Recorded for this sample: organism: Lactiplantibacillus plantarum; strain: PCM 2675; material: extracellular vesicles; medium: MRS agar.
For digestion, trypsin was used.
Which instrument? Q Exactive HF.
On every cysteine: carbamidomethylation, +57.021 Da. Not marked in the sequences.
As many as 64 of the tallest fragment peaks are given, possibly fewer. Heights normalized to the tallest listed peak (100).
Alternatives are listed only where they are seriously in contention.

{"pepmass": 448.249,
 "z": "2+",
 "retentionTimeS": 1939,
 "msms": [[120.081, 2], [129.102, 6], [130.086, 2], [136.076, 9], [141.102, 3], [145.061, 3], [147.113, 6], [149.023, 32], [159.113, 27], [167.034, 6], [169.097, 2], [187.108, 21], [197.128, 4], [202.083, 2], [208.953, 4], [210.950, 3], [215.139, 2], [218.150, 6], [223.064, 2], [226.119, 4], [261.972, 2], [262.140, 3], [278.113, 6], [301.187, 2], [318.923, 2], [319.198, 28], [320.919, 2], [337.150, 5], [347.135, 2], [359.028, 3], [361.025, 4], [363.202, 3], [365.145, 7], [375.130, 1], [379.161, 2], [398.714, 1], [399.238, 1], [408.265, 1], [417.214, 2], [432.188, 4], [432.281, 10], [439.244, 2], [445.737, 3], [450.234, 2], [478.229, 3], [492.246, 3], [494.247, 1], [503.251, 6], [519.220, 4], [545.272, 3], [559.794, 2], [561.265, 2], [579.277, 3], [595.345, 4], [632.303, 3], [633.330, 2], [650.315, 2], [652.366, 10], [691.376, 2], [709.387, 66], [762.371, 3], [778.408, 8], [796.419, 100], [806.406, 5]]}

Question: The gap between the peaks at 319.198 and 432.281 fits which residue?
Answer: For a gap of 113.083, the match is leucine or isoleucine (L/I), with residue mass 113.084.

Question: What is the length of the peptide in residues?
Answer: 9 amino acid residues.

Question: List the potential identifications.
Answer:
#1 VSGGYITAK, 99%

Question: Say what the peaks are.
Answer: [(129.102, "y1-H2O"), (130.086, "y1-NH3"), (136.076, "imm Y"), (145.061, "int SG"), (147.113, "y1"), (159.113, "a2"), (169.097, "b2-H2O"), (187.108, "b2"), (197.128, "int IT-H2O"), (202.083, "int SGG"), (215.139, "int IT"), (218.150, "y2"), (226.119, "b3-H2O"), (278.113, "int GGY"), (301.187, "y3-H2O"), (319.198, "y3"), (365.145, "int SGGY"), (398.714, "y8(2+)"), (432.281, "y4"), (439.244, "p-H2O(2+)"), (595.345, "y5"), (652.366, "y6"), (691.376, "y7-H2O"), (709.387, "y7"), (778.408, "y8-H2O"), (796.419, "y8")]

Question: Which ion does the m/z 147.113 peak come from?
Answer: m/z 147.113 is due to y1, that is, the last residue (K), charge 1+.

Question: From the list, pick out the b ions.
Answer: b2.